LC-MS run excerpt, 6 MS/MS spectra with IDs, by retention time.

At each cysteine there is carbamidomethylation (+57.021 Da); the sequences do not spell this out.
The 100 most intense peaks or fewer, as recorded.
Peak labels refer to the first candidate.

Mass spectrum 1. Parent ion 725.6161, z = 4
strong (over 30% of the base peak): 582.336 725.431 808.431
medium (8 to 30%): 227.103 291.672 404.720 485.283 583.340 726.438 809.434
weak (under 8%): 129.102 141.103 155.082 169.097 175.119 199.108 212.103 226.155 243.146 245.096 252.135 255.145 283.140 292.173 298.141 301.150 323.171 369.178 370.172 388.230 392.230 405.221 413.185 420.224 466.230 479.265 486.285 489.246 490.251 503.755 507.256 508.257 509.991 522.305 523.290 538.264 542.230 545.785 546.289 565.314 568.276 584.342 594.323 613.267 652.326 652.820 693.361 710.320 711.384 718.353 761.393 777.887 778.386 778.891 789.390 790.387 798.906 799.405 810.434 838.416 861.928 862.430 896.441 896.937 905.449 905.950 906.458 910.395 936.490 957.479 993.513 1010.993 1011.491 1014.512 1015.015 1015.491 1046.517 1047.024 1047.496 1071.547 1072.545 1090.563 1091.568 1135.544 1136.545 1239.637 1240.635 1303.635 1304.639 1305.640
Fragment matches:
175.119 y1 +R
388.230 y4 +AAA
485.283 y5 +P
243.146 y5++
582.336 y6 +P
291.672 y6++
711.384 y7 +E
808.431 y8 +P
404.720 y8++
936.490 y10 +GA
993.513 y11 +G
1090.563 y12 +P
545.785 y12++
798.906 y18++
226.155 b2 +PK
523.290 b5 +PAE
594.323 b6 +A
838.416 b8 +PM(+15.99)
503.755 b10++ +PA
1135.544 b11 +E
568.276 b11++
1303.635 b13 +PA
652.326 b13++
777.887 b16++ +PPG
861.928 b18++ +PA
905.449 b19++ +S
1010.993 b22++ +PGG
1046.517 b23++ +A
565.314 y6-NH3
693.361 y7-H2O
1071.547 b11-CH4SO
1239.637 b13-CH4SO
896.441 b19-H2O++
141.103 int(PA-CO)
155.082 int(PG)
169.097 int(PA)
199.108 int(EP-CO)
212.103 int(PGG)
227.103 int(EP)
245.096 int(PM(+15.99))
252.135 int(PPG)
283.140 int(PGGA)
298.141 int(PAE)
323.171 int(APPG)
369.178 int(PAEA)
413.185 int(APM(+15.99)P)
420.224 int(PAPPG)
466.230 int(PAEAP)
507.256 int(PPGPAS)
542.230 int(PM(+15.99)PAE)
613.267 int(PAEAPM(+15.99))
292.173 y6++ 13C
405.221 y8++ 13C
486.285 y5 13C
508.257 int(PPGPAS) 13C
546.289 y12++ 13C
583.340 y6 13C
584.342 y6 13C2
778.386 b16++ 13C
778.891 b16++ 13C2
799.405 y18++ 13C
809.434 y8 13C
810.434 y8 13C2
862.430 b18++ 13C
896.937 b19-H2O++ 13C
905.950 b19++ 13C
906.458 b19++ 13C2
1011.491 b22++ 13C
1047.024 b23++ 13C
1072.545 b11-CH4SO 13C
1091.568 y12 13C
1136.545 b11 13C
1240.635 b13-CH4SO 13C
1304.639 b13 13C
1305.640 b13 13C2
Candidate sequences:
1. PKPAEAPM(+15.99)PAEPAPPGPASPGGAPEPPAAAR	0.99
PTMs: oxidation on M8
Bonds covered: 19 of 30
Source protein: Cadherin-related family member 5 (CDHR5, Q9HBB8)
Position in protein: 736-766
Species: Homo sapiens
Observed mass: 2898.435 Da
Order taken from the database: P1-K2, P3-E5, P7-M8, P9-A10, P12-A13, P14-G16, P17-A18

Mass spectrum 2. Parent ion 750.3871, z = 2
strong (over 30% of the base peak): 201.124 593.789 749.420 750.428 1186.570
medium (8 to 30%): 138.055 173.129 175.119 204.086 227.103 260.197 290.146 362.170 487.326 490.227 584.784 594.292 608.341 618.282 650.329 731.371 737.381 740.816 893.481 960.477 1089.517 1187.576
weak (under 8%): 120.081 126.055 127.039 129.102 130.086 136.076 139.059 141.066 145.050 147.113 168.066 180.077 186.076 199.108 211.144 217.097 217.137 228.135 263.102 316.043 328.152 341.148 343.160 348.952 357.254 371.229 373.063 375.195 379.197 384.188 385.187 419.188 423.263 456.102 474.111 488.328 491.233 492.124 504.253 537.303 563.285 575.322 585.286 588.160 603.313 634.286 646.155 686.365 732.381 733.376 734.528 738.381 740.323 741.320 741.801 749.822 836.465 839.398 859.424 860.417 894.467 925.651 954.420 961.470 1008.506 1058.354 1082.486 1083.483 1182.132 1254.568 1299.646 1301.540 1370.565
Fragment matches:
175.119 y1 +R
290.146 y2 +D
419.188 y3 +E
490.227 y4 +A
618.282 y5 +Q
731.371 y6 +L
859.424 y7 +Q
960.477 y8 +T
1089.517 y9 +E
1186.570 y10 +P
593.789 y10++
1299.646 y11 +I
650.329 y11++
201.124 b2 +TV
584.784 y10-H2O++
173.129 a2
199.108 int(PE-CO)
211.144 int(IP)
227.103 int(PE)
328.152 int(PET)
491.233 y4 13C
585.286 y10-H2O++ 13C
594.292 y10++ 13C
732.381 y6 13C
1187.576 y10 13C
Candidate sequences:
1. TVIPETQLQAEDR	0.99
PTMs: none
Bonds covered: 11 of 12
Source protein: Cadherin-related family member 5 (CDHR5, Q9HBB8)
Position in protein: 142-154
Species: Homo sapiens
Observed mass: 1498.760 Da
Order taken from the database: T1-V2

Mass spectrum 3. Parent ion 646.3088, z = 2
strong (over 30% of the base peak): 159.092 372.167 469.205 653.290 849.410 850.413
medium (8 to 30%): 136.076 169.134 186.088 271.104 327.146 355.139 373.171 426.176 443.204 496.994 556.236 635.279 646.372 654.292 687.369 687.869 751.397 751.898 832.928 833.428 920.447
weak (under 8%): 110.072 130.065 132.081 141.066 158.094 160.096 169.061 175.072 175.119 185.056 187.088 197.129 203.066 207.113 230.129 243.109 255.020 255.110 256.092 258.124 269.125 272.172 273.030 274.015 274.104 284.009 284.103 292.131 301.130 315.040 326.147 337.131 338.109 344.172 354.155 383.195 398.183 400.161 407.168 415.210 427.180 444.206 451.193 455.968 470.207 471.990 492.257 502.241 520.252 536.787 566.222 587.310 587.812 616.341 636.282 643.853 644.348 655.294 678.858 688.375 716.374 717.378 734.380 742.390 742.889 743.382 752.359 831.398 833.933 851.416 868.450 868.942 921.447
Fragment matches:
271.104 y2 +HD
469.205 y4 +PT
556.236 y5 +S
653.290 y6 +P
327.146 y6++
752.359 y7 +V
849.410 y8 +P
186.088 b2 +AN
372.167 b3 +W
443.204 b4 +A
451.193 y4-H2O
635.279 y6-H2O
831.398 y8-H2O
169.061 b2-NH3
354.155 b3-H2O
355.139 b3-NH3
426.176 b4-NH3
158.094 a2
344.172 a3
415.210 a4
169.134 int(PV-CO)
197.129 int(PV)
230.129 int(WA-CO)
258.124 int(WA)
301.130 int(NW)
383.195 int(PSPT)
520.252 int(PSPTH)
110.072 imm(H)
159.092 imm(W)
160.096 imm(W) 13C
373.171 b3 13C
427.180 b4-NH3 13C
444.206 b4 13C
470.207 y4 13C
636.282 y6-H2O 13C
654.292 y6 13C
655.294 y6 13C2
850.413 y8 13C
851.416 y8 13C2
Candidate sequences:
1. ANWAPVPSPTHD	0.99
PTMs: none
Bonds covered: 8 of 11
Source protein: Cadherin-related family member 5 (CDHR5, Q9HBB8)
Position in protein: 724-735
Species: Homo sapiens
Observed mass: 1290.603 Da
Order taken from the database: A1-N2, P9-T10, H11-D12

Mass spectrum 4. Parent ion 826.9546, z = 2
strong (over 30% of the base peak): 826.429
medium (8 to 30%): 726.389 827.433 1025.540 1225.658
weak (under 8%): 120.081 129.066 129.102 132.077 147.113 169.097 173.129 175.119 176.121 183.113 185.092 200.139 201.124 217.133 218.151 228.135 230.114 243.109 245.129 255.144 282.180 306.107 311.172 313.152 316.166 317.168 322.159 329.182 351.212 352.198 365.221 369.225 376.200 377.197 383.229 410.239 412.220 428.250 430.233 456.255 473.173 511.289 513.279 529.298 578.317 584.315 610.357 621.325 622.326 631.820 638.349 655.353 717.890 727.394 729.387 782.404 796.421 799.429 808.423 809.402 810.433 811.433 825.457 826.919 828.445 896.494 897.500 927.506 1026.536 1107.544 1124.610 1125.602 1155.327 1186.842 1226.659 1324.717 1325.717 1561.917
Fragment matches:
175.119 y1 +R
369.225 y3 +PP
456.255 y4 +S
513.279 y5 +G
584.315 y6 +A
655.353 y7 +A
726.389 y8 +A
896.494 y10 +AV
1025.540 y11 +E
1124.610 y12 +V
1225.658 y13 +T
1324.717 y14 +V
201.124 b2 +VT
329.182 b3 +Q
428.250 b4 +V
529.298 b5 +T
255.144 y2-NH3
351.212 y3-H2O
352.198 y3-NH3
717.890 y15-H2O++
183.113 b2-H2O
311.172 b3-H2O
410.239 b4-H2O
511.289 b5-H2O
610.357 b6-H2O
810.433 b8-H2O
173.129 a2
129.066 int(AG)
185.092 int(SP)
200.139 int(QV-CO)
228.135 int(QV)
230.114 int(TQ)
313.152 int(AGSP)
430.233 int(TQVT)
176.121 y1 13C
727.394 y8 13C
811.433 b8-H2O 13C
897.500 y10 13C
1026.536 y11 13C
1226.659 y13 13C
1325.717 y14 13C
Candidate sequences:
1. VTQVTVEAVAAAGSPPR	0.99
PTMs: none
Bonds covered: 13 of 16
Source protein: Cadherin-related family member 5 (CDHR5, Q9HBB8)
Position in protein: 337-353
Species: Homo sapiens
Observed mass: 1651.895 Da
Order taken from the database: V1-T2, A8-V9

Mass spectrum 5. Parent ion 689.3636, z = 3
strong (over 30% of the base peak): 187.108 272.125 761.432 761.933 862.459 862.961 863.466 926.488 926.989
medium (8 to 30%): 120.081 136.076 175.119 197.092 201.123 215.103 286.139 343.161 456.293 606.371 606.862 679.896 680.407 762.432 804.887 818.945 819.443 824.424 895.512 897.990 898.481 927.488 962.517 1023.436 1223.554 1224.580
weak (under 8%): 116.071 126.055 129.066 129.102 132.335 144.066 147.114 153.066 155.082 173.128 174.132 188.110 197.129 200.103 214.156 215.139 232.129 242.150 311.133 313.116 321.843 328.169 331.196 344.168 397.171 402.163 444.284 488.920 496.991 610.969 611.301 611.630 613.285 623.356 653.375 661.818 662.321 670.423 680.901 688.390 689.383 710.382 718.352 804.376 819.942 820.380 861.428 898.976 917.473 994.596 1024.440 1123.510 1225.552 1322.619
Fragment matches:
175.119 y1 +R
456.293 y4 +PAL
606.371 y11++
679.896 y12++ +F
761.432 y13++ +Y
818.945 y14++ +D
862.459 y15++ +S
897.990 y16++ +A
926.488 y17++ +G
144.066 b1 +(+42.01)-T
215.103 b2 +A
272.125 b3 +G
343.161 b4 +A
895.512 y8-NH3
917.473 y17-H2O++
197.092 b2-H2O
1223.554 b12-H2O
1322.619 b13-H2O
116.071 a1
187.108 a2
129.066 int(AG)
173.128 int(SL-CO)
200.103 int(AGA)
201.123 int(SL)
120.081 imm(F)
136.076 imm(Y)
174.132 int(SL-CO) 13C
188.110 a2 13C
344.168 b4 13C
761.933 y13++ 13C
762.432 y13++ 13C2
819.443 y14++ 13C
819.942 y14++ 13C2
862.961 y15++ 13C
863.466 y15++ 13C2
926.989 y17++ 13C
927.488 y17++ 13C2
Candidate sequences:
1. (+42.01)-TAGASDYFSLVSVNRPALR	0.99
PTMs: acetylation on the N-terminus
Bonds covered: 10 of 18
Source protein: Cadherin-related family member 5 (CDHR5, Q9HBB8)
Position in protein: 168-186
Species: Homo sapiens
Observed mass: 2065.069 Da
Order taken from the database: S9-R15, P16-L18

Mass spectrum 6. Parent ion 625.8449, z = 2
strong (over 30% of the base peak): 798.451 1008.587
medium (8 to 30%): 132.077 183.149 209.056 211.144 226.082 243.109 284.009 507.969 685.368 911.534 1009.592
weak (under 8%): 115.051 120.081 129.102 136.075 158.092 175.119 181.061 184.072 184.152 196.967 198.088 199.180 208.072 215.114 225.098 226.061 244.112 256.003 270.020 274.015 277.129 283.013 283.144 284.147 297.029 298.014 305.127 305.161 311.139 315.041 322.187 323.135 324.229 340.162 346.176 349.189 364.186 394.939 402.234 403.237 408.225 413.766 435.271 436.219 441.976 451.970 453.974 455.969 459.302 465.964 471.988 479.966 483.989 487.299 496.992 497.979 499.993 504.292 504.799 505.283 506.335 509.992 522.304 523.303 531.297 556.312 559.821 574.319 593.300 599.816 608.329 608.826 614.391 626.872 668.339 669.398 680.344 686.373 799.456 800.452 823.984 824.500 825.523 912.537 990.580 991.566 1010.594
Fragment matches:
175.119 y1 +R
322.187 y2 +F
435.271 y3 +I
522.304 y4 +S
685.368 y5 +Y
798.451 y6 +I
911.534 y7 +I
1008.587 y8 +P
504.799 y8++
243.109 b2 +NQ
340.162 b3 +P
158.092 y1-NH3
305.161 y2-NH3
504.292 y4-H2O
668.339 y5-NH3
990.580 y8-H2O
991.566 y8-NH3
559.821 y9-H2O++
225.098 b2-H2O
226.082 b2-NH3
323.135 b3-NH3
436.219 b4-NH3
215.114 a2
183.149 int(PI-CO)
211.144 int(PI)
324.229 int(PII)
346.176 int(IYS-H2O)
364.186 int(IYS)
120.081 imm(F)
136.075 imm(Y)
184.152 int(PI-CO) 13C
244.112 b2 13C
523.303 y4 13C
686.373 y5 13C
799.456 y6 13C
912.537 y7 13C
1009.592 y8 13C
1010.594 y8 13C2
Candidate sequences:
1. NQPIIYSIFR	0.90
PTMs: none
Bonds covered: 8 of 9
Source protein: Cadherin-related family member 5 (CDHR5, Q9HBB8)
Position in protein: 284-293
Species: Homo sapiens
Observed mass: 1249.675 Da
Order taken from the database: N1-Q2

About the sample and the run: The sample was taken from Homo sapiens. The fragmentation method was HCD.